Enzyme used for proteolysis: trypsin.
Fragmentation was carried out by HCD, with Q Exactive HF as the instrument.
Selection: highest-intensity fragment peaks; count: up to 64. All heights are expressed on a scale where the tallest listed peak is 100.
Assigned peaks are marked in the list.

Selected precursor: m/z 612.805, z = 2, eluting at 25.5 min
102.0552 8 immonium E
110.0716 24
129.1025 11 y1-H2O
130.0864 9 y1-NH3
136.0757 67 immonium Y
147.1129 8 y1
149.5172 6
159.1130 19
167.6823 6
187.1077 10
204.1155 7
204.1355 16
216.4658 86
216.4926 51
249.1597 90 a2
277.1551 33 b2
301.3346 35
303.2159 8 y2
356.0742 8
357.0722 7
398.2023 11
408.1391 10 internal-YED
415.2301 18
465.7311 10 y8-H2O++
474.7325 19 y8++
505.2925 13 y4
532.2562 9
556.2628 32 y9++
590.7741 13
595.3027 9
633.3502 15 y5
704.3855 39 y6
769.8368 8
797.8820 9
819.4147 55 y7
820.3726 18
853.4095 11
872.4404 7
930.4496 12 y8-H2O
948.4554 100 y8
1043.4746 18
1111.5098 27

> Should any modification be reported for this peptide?
No, nothing to report.

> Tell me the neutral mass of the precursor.
M = (m/z − 1.00728) × 2 = 1223.595 Da.

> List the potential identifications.
1. LYEDAQMARK 0.99

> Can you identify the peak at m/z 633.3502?
At m/z 633.3502 the ion is y5, which denotes the last 5 residues (QMARK), charge 1+.